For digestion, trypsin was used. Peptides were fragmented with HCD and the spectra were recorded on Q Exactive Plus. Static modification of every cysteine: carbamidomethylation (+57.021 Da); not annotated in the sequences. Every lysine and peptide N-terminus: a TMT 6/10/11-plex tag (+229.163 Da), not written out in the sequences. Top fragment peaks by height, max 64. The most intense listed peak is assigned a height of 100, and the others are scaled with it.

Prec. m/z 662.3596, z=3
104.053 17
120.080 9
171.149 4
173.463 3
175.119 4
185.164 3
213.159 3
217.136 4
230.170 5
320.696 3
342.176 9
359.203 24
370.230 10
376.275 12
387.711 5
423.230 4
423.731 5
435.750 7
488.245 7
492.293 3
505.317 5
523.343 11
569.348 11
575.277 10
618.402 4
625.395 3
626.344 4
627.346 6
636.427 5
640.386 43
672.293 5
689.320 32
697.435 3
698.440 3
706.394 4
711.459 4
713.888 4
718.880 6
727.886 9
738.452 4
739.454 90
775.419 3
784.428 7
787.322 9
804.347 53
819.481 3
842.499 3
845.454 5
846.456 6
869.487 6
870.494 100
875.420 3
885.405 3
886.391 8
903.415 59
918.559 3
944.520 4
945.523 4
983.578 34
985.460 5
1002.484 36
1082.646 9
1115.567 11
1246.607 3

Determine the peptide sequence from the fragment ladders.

A neutral mass of 1984.057 Da follows from the precursor at m/z 662.3596 with charge 3+.

The y-ion series, read from the C-terminus, with a start of 19.018 (water plus a proton):
y1 175.119: +156.101 = R
y3 359.203: +184.084 = a gap, perhaps P + S
y4 488.245: +129.042 = E
y5 575.277: +87.032 = S
y6 689.320: +114.043 = N
y7 804.347: +115.027 = D
y8 903.415: +99.068 = V
y9 1002.484: +99.069 = V
y10 1115.567: +113.083 = L/I
y11 1246.607: +131.040 = M
Delta mass, final y ion to intact peptide (MH+): 738.46 = an unread stretch

b-ion series, N-terminus onward, starting at 1.007 (a proton):
b 569.348: +568.341 = an unread stretch
b 640.386: +71.038 = A
b 739.454: +99.068 = V
b 870.494: +131.040 = M
b 983.578: +113.084 = L/I
b 1082.646: +99.068 = V

From these steps alone: [568.341 Da]AVMLVVDNSE[184.084 Da]R. Each L may be isoleucine.

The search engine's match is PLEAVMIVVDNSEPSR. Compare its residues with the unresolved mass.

568.341 = [TMT6plex]-PLE (calculated 568.342)
184.084 = PS (calculated 184.085)
Total: 1984.050 Da calculated, 1984.057 Da from the precursor.

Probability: 90%
Fragment ions: 104.053 M immonium | 175.119 y1+ | 185.164 IV-CO internal | 213.159 IV internal | 230.170 tag ion | 342.176 y3-NH3+ | 359.203 y3+ | 488.245 y4+ | 569.348 b3+ | 575.277 y5+ | 640.386 b4+ | 672.293 y6-NH3+ | 689.320 y6+ | 711.459 a5+ | 739.454 b5+ | 787.322 y7-NH3+ | 804.347 y7+ | 842.499 a6+ | 870.494 b6+ | 885.405 y8-H2O+ | 886.391 y8-NH3+ | 903.415 y8+ | 983.578 b7+ | 985.460 y9-NH3+ | 1002.484 y9+ | 1082.646 b8+ | 1115.567 y10+ | 1246.607 y11+